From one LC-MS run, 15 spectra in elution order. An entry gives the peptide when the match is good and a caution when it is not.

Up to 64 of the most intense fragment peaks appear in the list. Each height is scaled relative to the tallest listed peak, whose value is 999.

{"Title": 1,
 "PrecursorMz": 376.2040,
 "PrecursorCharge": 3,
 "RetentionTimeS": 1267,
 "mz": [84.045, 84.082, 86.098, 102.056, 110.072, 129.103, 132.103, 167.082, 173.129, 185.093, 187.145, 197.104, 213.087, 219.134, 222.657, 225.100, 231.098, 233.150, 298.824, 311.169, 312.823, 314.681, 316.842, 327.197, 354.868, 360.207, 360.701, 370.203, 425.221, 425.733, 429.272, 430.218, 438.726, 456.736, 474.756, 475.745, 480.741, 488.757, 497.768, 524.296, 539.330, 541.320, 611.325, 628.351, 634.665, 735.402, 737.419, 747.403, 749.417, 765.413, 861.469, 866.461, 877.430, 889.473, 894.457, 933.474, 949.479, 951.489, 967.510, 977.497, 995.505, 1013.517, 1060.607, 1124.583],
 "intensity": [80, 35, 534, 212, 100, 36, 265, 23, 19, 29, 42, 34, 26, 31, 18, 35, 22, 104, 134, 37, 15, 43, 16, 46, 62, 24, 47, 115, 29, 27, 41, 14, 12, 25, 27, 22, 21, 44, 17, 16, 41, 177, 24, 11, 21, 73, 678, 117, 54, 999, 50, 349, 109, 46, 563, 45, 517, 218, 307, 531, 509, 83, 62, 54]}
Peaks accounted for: 132.103 -> y1 +I, 233.150 -> y2 +T, 541.320 -> b4, 628.351 -> b5 +S, 314.681 -> b5++, 765.413 -> b6 +H, 894.457 -> b7 +E, 995.505 -> b8 +T, 524.296 -> b4-NH3, 611.325 -> b5-NH3, 747.403 -> b6-H2O, 877.430 -> b7-NH3, 438.726 -> b7-H2O++, 977.497 -> b8-H2O, 737.419 -> a6, 866.461 -> a7, 967.510 -> a8, 370.203 -> precursor-H2O+++, 197.104 -> internal SH-CO, 213.087 -> internal ET-H2O, 225.100 -> internal SH, 231.098 -> internal ET, 84.045 -> immonium E-H2O, 86.098 -> immonium L/I, 102.056 -> immonium E, 110.072 -> immonium H
Proposed peptide: RLRDSHETI
Match confidence: fairly confident, 95%
Next best: none in contention

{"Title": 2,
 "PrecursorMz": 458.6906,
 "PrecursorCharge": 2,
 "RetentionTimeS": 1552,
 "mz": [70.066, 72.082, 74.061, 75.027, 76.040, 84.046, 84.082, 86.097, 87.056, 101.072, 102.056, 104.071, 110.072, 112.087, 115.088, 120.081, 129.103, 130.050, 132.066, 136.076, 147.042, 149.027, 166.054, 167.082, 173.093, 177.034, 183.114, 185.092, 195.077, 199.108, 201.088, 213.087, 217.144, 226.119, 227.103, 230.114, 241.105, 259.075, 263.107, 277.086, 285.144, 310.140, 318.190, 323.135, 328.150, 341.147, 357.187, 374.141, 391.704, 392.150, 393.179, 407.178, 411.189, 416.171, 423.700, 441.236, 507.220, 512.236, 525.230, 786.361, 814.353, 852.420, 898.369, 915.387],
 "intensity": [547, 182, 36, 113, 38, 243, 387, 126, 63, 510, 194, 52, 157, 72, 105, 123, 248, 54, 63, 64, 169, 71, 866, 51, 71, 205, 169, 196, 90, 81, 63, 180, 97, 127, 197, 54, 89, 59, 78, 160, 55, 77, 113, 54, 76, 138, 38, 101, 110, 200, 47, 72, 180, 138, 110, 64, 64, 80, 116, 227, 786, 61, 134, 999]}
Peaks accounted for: 166.054 -> y1 +M(+15.99), 392.150 -> y3 +PE, 213.087 -> b2 +DP, 341.147 -> b3 +Q, 525.230 -> b5 +PS, 277.086 -> y2-H2O, 328.150 -> y3-CH4SO, 374.141 -> y3-H2O, 512.236 -> y5-CH4SO, 195.077 -> b2-H2O, 323.135 -> b3-H2O, 507.220 -> b5-H2O, 185.092 -> a2, 411.189 -> internal PSPE, 70.066 -> immonium P, 84.046 -> immonium E-H2O, 101.072 -> immonium Q, 102.056 -> immonium E
Proposed peptide: DPQPSPEM(+15.99)
Match confidence: leaning, 70%
Next best: none in contention

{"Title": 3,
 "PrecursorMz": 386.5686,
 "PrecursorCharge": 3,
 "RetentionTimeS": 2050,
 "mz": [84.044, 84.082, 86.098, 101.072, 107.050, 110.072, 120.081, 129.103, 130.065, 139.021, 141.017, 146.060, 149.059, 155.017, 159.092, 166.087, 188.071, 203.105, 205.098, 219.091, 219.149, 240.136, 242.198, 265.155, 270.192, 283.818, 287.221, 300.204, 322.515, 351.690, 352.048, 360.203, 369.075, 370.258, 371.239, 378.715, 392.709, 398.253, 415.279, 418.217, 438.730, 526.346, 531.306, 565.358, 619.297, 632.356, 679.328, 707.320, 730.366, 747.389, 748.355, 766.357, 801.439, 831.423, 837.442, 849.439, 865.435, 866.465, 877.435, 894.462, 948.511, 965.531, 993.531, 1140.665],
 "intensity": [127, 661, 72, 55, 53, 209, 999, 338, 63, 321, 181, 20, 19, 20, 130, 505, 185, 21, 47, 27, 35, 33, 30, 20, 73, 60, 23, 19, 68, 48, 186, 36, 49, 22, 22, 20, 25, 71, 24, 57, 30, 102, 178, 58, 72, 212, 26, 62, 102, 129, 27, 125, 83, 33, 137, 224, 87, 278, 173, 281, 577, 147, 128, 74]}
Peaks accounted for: 205.098 -> y1 +W, 418.217 -> y3 +RG, 531.306 -> y4 +I, 632.356 -> y5 +T, 270.192 -> b2 +RI, 398.253 -> b3 +Q, 526.346 -> b4 +K, 242.198 -> a2, 370.258 -> a3, 84.044 -> immonium Q-NH3, 84.082 -> immonium K-NH3, 86.098 -> immonium L/I, 101.072 -> immonium Q, 159.092 -> immonium W
Proposed peptide: RIQKTIRGW
Match confidence: fairly confident, 90%
Next best: none in contention

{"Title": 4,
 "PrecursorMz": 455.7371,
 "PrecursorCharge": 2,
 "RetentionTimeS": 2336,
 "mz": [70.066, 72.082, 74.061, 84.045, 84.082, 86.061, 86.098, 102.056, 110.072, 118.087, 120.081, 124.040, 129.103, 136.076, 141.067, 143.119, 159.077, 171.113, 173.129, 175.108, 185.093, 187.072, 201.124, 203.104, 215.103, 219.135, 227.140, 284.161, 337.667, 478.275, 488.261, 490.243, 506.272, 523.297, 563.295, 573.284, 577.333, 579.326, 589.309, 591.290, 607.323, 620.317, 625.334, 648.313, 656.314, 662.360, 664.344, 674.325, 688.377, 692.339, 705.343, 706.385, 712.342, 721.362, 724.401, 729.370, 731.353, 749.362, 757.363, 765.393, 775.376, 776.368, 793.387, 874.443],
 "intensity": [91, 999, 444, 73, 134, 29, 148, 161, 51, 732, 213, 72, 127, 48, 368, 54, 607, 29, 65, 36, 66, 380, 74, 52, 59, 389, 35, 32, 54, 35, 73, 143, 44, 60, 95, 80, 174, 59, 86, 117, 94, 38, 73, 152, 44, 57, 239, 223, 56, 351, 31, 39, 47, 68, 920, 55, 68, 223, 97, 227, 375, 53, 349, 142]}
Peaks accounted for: 118.087 -> y1 +V, 219.135 -> y2 +T, 577.333 -> y5 +RTT, 724.401 -> y6 +F, 187.072 -> b2 +GE, 490.243 -> b4 +FR, 591.290 -> b5 +T, 692.339 -> b6 +T, 793.387 -> b7 +T, 201.124 -> y2-H2O, 706.385 -> y6-H2O, 573.284 -> b5-H2O, 674.325 -> b6-H2O, 337.667 -> b6-H2O++, 775.376 -> b7-H2O, 776.368 -> b7-NH3, 159.077 -> a2, 563.295 -> a5, 664.344 -> a6, 765.393 -> a7, 175.108 -> internal TT-CO, 185.093 -> internal TT-H2O, 203.104 -> internal TT, 506.272 -> internal FRTT, 72.082 -> immonium V, 74.061 -> immonium T, 84.045 -> immonium E-H2O, 102.056 -> immonium E, 120.081 -> immonium F
Proposed peptide: GEFRTTTV
Match confidence: fairly confident, 95%
Next best: none in contention

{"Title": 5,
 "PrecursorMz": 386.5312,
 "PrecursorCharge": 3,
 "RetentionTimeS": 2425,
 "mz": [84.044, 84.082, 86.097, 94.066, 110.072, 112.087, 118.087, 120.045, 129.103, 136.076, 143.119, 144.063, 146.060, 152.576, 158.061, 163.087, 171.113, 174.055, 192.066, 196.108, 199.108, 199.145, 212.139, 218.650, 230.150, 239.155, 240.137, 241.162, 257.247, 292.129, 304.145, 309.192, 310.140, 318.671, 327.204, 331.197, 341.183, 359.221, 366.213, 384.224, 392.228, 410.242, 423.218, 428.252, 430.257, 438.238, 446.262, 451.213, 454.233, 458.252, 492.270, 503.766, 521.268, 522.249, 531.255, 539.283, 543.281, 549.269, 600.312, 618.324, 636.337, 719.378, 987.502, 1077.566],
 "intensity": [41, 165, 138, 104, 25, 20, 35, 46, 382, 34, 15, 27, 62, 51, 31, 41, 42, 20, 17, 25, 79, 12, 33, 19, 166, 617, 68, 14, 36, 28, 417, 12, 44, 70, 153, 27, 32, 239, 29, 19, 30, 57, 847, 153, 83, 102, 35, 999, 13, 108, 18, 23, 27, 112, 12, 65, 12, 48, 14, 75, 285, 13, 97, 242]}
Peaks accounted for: no assignments
Proposed peptide: no peptide assigned

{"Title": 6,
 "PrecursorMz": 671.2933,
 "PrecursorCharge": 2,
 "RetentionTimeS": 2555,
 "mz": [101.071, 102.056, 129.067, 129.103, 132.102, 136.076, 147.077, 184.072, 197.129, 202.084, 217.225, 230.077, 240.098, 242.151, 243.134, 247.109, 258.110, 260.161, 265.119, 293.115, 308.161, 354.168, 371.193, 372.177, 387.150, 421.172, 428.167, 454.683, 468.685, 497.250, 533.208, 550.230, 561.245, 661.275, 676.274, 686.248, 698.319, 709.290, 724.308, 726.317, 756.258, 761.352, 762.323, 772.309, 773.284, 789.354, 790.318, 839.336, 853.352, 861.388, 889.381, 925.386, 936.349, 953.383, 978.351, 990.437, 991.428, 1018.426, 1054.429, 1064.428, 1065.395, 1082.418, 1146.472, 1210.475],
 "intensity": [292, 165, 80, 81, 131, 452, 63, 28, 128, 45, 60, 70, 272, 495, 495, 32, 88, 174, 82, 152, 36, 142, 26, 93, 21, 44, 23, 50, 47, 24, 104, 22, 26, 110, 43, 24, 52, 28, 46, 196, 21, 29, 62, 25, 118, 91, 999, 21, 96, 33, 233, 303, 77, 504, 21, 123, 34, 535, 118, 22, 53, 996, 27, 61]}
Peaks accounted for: 132.102 -> y1 +L, 260.161 -> y2 +Q, 230.077 -> b2 +ND, 661.275 -> b5 +M(+15.99)RQ, 790.318 -> b6 +E, 953.383 -> b7 +Y, 1082.418 -> b8 +E, 1210.475 -> b9 +Q, 242.151 -> y2-H2O, 243.134 -> y2-NH3, 371.193 -> y3-H2O, 372.177 -> y3-NH3, 726.317 -> b6-CH4SO, 772.309 -> b6-H2O, 773.284 -> b6-NH3, 387.150 -> b6-NH3++, 889.381 -> b7-CH4SO, 936.349 -> b7-NH3, 468.685 -> b7-NH3++, 1018.426 -> b8-CH4SO, 1065.395 -> b8-NH3, 202.084 -> a2, 762.323 -> a6, 925.386 -> a7, 1054.429 -> a8, 240.098 -> internal QE-H2O, 258.110 -> internal QE, 265.119 -> internal EY-CO, 293.115 -> internal EY, 421.172 -> internal QEY, 561.245 -> internal M(+15.99)RQE, 101.071 -> immonium Q, 102.056 -> immonium E, 136.076 -> immonium Y
Proposed peptide: NDM(+15.99)RQEYEQL
Match confidence: confident, 99%
Next best: none in contention

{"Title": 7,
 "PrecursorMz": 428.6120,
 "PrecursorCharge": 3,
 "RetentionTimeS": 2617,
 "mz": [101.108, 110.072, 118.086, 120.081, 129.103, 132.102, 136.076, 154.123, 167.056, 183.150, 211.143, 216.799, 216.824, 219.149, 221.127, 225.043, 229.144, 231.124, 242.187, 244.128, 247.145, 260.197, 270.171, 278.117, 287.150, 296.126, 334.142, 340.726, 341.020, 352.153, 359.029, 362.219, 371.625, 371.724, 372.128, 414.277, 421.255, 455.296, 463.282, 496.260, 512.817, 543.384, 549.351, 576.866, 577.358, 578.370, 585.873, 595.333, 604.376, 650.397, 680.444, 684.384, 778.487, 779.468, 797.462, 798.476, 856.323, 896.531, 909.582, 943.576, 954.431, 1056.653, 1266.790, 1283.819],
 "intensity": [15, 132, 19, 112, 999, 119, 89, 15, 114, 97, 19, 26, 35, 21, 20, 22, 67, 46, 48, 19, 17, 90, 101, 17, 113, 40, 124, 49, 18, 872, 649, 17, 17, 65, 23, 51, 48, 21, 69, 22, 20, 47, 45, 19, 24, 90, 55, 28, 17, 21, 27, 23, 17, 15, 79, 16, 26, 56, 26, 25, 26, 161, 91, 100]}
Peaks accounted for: 132.102 -> y1 +L, 260.197 -> y2 +K, 543.384 -> y5 +GLL, 680.444 -> y6 +H, 340.726 -> y6++, 909.582 -> y8 +TK, 455.296 -> y8++, 1056.653 -> y9 +F, 578.370 -> y10++ +V, 604.376 -> b5, 512.817 -> b9++, 576.866 -> b10++ +K, 242.187 -> y2-H2O, 211.143 -> b2-NH3, 362.219 -> b6-H2O++, 101.108 -> a1, 1283.819 -> precursor, 110.072 -> immonium H, 120.081 -> immonium F
Proposed peptide: KVFTKHGLLKL
Match confidence: confident, 99%
Next best: none in contention

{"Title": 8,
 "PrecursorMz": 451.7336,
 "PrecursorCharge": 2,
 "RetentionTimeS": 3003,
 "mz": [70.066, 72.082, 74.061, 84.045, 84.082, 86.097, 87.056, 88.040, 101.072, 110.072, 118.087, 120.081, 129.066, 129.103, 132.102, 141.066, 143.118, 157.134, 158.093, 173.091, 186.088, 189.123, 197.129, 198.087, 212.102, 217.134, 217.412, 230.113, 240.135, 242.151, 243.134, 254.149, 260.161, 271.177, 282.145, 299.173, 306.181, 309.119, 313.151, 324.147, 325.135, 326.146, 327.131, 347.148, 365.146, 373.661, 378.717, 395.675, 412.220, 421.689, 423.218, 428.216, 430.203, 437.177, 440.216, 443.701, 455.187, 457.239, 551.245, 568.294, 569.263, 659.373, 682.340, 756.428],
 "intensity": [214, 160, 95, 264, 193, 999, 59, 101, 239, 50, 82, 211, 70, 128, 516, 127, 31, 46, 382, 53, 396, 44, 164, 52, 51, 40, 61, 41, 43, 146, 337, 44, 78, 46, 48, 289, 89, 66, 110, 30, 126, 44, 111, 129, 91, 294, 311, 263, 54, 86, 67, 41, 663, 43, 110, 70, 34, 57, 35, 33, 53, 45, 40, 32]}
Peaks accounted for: 132.102 -> y1 +L, 260.161 -> y2 +Q, 186.088 -> b2 +NA, 299.173 -> b3 +I, 428.216 -> b4 +E, 242.151 -> y2-H2O, 243.134 -> y2-NH3, 457.239 -> y5-H2O, 282.145 -> b3-NH3, 87.056 -> a1, 158.093 -> a2, 271.177 -> a3, 74.061 -> immonium T, 84.045 -> immonium E-H2O, 86.097 -> immonium L/I, 101.072 -> immonium Q
Proposed peptide: NAIEGGTQL
Match confidence: fairly confident, 90%
Next best: none in contention

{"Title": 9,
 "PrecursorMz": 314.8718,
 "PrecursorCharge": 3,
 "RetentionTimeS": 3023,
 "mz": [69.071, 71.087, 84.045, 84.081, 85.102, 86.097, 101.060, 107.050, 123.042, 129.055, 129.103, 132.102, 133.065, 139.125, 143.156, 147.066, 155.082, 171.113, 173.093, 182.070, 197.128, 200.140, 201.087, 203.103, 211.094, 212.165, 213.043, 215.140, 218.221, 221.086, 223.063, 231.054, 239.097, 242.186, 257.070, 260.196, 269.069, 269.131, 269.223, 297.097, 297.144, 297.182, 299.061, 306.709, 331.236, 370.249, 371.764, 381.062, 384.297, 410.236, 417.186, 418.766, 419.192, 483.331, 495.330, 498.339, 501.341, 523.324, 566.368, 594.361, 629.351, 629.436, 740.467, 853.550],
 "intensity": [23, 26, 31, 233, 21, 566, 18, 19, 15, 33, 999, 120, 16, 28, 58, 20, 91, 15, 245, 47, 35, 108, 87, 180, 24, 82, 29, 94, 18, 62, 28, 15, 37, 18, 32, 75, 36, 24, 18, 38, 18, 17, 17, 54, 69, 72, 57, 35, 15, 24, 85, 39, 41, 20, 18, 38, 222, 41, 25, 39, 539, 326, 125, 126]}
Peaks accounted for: no assignments
Proposed peptide: no peptide assigned

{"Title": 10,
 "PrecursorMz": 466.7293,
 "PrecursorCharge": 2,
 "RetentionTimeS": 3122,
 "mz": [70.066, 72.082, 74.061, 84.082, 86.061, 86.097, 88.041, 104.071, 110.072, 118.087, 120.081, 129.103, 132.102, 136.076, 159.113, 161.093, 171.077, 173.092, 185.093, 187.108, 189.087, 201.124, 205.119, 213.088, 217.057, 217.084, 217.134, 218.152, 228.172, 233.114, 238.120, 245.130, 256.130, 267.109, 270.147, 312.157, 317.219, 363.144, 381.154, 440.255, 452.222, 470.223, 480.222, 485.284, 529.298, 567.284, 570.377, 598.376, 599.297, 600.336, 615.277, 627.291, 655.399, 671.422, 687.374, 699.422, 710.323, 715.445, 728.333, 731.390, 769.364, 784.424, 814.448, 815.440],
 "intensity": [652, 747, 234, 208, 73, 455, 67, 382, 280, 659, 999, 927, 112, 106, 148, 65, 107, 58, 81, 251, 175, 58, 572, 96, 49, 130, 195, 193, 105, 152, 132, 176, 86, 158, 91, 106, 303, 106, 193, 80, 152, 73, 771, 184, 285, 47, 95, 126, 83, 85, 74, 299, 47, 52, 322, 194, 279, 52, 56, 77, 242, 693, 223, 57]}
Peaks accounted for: 118.087 -> y1 +V, 205.119 -> y2 +S, 267.109 -> b2 +HE, 381.154 -> b3 +N, 480.222 -> b4 +V, 627.291 -> b5 +F, 728.333 -> b6 +T, 187.108 -> y2-H2O, 363.144 -> b3-H2O, 710.323 -> b6-H2O, 599.297 -> a5, 72.082 -> immonium V, 74.061 -> immonium T, 110.072 -> immonium H, 120.081 -> immonium F
Proposed peptide: HENVFTSV
Match confidence: fairly confident, 95%
Next best: none in contention
Probable co-eluting peptide: FPSAPDVKA, 2+, precursor 466.25. Ions: 218.152 -> y2, 245.130 -> b2, 317.219 -> y3, 529.298 -> y5, 600.336 -> y6, 615.277 -> b6, 687.374 -> y7, 784.424 -> y8

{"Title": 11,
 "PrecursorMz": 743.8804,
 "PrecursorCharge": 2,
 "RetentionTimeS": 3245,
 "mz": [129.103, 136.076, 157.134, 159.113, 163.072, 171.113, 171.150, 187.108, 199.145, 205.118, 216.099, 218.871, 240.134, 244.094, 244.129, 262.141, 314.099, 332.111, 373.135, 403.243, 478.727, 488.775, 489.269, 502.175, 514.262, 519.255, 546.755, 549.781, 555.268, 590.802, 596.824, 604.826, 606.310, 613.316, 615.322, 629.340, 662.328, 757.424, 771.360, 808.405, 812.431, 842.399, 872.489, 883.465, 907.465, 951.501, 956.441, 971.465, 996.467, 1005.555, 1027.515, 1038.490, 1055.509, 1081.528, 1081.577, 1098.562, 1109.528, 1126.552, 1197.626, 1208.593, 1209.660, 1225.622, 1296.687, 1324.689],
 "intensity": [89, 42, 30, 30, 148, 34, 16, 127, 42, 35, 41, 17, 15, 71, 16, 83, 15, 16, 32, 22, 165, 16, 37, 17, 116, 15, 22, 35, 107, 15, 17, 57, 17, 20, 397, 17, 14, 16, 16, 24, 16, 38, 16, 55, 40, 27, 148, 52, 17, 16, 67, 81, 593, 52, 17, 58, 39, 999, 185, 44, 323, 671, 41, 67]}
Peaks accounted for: 163.072 -> y2 +SG, 262.141 -> y3 +V, 872.489 -> y9, 244.094 -> b2 +NE, 373.135 -> b3 +E, 502.175 -> b4 +E, 771.360 -> b6 +IR, 842.399 -> b7 +A, 956.441 -> b8 +N, 478.727 -> b8++, 1055.509 -> b9 +V, 1126.552 -> b10 +A, 1225.622 -> b11 +V, 613.316 -> b11++, 1324.689 -> b12 +V, 244.129 -> y3-H2O, 1038.490 -> b9-NH3, 519.255 -> b9-H2O++, 1109.528 -> b10-NH3, 555.268 -> b10-NH3++, 1208.593 -> b11-NH3, 216.099 -> a2, 1027.515 -> a9, 1098.562 -> a10, 1197.626 -> a11, 1296.687 -> a12, 159.113 -> internal VS-CO, 171.113 -> internal VA, 171.150 -> internal VV-CO, 187.108 -> internal VS, 199.145 -> internal VV
Proposed peptide: NEEEIRANVAVVSG
Match confidence: confident, 99%
Next best: none in contention

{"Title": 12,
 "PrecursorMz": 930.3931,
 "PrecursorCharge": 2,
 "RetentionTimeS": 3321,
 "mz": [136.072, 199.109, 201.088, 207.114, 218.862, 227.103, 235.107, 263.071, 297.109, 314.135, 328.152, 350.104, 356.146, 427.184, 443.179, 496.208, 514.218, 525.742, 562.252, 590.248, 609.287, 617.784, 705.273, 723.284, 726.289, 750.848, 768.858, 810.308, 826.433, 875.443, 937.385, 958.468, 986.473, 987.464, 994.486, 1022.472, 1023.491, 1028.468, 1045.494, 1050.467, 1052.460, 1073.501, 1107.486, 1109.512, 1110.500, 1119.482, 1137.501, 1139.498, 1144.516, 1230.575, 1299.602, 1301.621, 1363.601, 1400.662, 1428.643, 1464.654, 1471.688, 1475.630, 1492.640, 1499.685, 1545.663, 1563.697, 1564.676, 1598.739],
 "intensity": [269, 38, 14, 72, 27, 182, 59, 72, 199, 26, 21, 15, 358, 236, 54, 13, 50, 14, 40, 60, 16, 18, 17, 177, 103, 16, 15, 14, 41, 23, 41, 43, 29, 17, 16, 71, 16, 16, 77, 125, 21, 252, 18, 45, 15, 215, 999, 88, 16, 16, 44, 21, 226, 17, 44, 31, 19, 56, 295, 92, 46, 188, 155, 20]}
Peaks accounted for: 297.109 -> y2 +YD, 723.284 -> y6, 810.308 -> y7 +S, 263.071 -> b2 +M(+15.99)D, 350.104 -> b3 +S, 726.289 -> b6 +GYR, 937.385 -> b8 +PN, 1050.467 -> b9 +L, 525.742 -> b9++, 1137.501 -> b10 +S, 617.784 -> b11++ +P, 1363.601 -> b12 +E, 1492.640 -> b13 +E, 705.273 -> y6-H2O, 986.473 -> b9-CH4SO, 1073.501 -> b10-CH4SO, 1119.482 -> b10-H2O, 1299.602 -> b12-CH4SO, 1428.643 -> b13-CH4SO, 1475.630 -> b13-NH3, 1499.685 -> b14-CH4SO, 1545.663 -> b14-H2O, 1022.472 -> a9, 1109.512 -> a10, 1464.654 -> a13, 199.109 -> internal PE-CO, 201.088 -> internal EA, 207.114 -> internal AY-CO, 227.103 -> internal PE, 235.107 -> internal AY, 314.135 -> internal SPE, 356.146 -> internal PEE, 427.184 -> internal PEEA, 443.179 -> internal SPEE, 590.248 -> internal PEEAY
Proposed peptide: M(+15.99)DSGYRPNLSPEEAYD
Match confidence: confident, 99%
Next best: none in contention

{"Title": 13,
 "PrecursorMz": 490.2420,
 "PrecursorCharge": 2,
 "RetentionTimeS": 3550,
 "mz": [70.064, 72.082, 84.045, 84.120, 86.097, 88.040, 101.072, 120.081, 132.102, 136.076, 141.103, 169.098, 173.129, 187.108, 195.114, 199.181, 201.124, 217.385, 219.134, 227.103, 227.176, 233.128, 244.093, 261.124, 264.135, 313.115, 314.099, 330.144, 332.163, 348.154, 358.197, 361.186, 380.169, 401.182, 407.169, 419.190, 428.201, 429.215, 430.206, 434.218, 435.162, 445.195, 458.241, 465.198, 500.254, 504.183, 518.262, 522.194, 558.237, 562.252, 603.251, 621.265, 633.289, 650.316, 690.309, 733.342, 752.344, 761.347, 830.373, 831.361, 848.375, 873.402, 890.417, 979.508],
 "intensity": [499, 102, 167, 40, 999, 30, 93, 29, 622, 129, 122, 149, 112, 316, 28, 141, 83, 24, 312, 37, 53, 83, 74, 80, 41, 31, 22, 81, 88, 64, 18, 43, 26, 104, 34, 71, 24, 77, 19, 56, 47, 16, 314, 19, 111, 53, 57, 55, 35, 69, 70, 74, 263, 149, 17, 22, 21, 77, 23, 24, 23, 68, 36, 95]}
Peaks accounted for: 132.102 -> y1 +L, 219.134 -> y2 +S, 169.098 -> b2 +AP, 332.163 -> b3 +Y, 419.190 -> b4 +S, 518.262 -> b5 +V, 633.289 -> b6 +D, 761.347 -> b7 +Q, 848.375 -> b8 +S, 201.124 -> y2-H2O, 445.195 -> y4-NH3, 401.182 -> b4-H2O, 500.254 -> b5-H2O, 830.373 -> b8-H2O, 831.361 -> b8-NH3, 141.103 -> a2, 187.108 -> internal SV, 233.128 -> internal PY-CO, 244.093 -> internal DQ, 261.124 -> internal PY, 330.144 -> internal PYS-H2O, 348.154 -> internal PYS, 465.198 -> internal YSVD, 562.252 -> internal PYSVD, 690.309 -> internal PYSVDQ, 70.064 -> immonium P, 72.082 -> immonium V, 84.045 -> immonium Q-NH3, 86.097 -> immonium L/I, 88.040 -> immonium D, 101.072 -> immonium Q, 136.076 -> immonium Y
Proposed peptide: APYSVDQSL
Match confidence: confident, 98%
Next best: none in contention

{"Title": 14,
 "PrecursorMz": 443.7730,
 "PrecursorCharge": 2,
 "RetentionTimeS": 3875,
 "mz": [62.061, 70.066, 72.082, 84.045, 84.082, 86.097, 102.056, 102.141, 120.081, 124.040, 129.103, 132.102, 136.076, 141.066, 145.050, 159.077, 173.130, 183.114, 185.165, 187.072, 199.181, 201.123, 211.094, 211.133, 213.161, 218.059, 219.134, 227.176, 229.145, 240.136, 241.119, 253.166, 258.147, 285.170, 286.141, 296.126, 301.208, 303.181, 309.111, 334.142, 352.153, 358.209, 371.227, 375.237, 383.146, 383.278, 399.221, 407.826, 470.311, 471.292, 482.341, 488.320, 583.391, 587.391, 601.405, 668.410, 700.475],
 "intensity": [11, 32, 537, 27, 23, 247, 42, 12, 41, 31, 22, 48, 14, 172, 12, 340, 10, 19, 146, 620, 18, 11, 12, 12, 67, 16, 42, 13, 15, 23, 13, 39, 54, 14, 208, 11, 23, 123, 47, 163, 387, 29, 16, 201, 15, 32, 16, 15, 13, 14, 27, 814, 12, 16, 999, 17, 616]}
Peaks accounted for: 132.102 -> y1 +I, 219.134 -> y2 +S, 375.237 -> y3 +R, 488.320 -> y4 +L, 601.405 -> y5 +L, 301.208 -> y5++, 700.475 -> y6 +V, 187.072 -> b2 +GE, 286.141 -> b3 +V, 399.221 -> b4 +L, 668.410 -> b6 +LR, 201.123 -> y2-H2O, 358.209 -> y3-NH3, 470.311 -> y4-H2O, 471.292 -> y4-NH3, 583.391 -> y5-H2O, 159.077 -> a2, 258.147 -> a3, 371.227 -> a4, 185.165 -> internal VL-CO, 199.181 -> internal LL-CO, 213.161 -> internal VL, 227.176 -> internal LL, 383.278 -> internal LLR, 72.082 -> immonium V, 84.045 -> immonium E-H2O, 86.097 -> immonium L/I, 102.056 -> immonium E
Proposed peptide: GEVLLRSI
Match confidence: fairly confident, 95%
Next best: none in contention

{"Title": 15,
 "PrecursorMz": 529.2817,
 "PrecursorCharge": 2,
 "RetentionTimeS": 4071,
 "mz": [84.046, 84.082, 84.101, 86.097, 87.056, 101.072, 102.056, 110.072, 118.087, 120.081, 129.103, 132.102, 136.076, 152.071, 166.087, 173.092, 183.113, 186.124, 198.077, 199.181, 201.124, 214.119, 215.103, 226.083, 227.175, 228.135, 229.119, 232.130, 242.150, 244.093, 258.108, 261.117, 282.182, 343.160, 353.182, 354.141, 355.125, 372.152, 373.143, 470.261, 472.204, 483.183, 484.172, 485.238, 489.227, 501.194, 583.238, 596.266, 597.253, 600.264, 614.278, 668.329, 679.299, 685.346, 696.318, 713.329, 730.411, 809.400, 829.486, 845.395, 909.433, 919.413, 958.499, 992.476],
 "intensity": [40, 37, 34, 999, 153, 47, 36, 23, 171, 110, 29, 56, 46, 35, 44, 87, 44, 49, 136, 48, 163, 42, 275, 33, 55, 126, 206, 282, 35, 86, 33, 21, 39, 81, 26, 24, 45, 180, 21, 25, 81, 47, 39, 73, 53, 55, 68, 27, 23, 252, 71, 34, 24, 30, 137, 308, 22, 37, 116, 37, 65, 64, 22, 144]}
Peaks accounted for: 118.087 -> y1 +V, 232.130 -> y2 +N, 958.499 -> y8, 229.119 -> b2 +VE, 343.160 -> b3 +N, 472.204 -> b4 +E, 600.264 -> b5 +Q, 214.119 -> y2-H2O, 215.103 -> y2-NH3, 583.238 -> b5-NH3, 696.318 -> b6-NH3, 809.400 -> b7-NH3, 201.124 -> a2, 199.181 -> internal IL-CO, 226.083 -> internal EN-H2O, 227.175 -> internal IL, 228.135 -> internal LN, 242.150 -> internal QI, 244.093 -> internal EN, 258.108 -> internal EQ, 354.141 -> internal NEQ-H2O, 372.152 -> internal NEQ, 485.238 -> internal NEQI, 501.194 -> internal ENEQ, 84.046 -> immonium E-H2O, 86.097 -> immonium L/I, 87.056 -> immonium N, 101.072 -> immonium Q, 102.056 -> immonium E
Proposed peptide: VENEQILNV
Match confidence: confident, 98%
Next best: none in contention

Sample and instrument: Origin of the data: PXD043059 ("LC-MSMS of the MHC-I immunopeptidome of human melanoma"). Source species: Homo sapiens. Which protease was used? None; the peptides were measured undigested. The instrument used was orbitrap.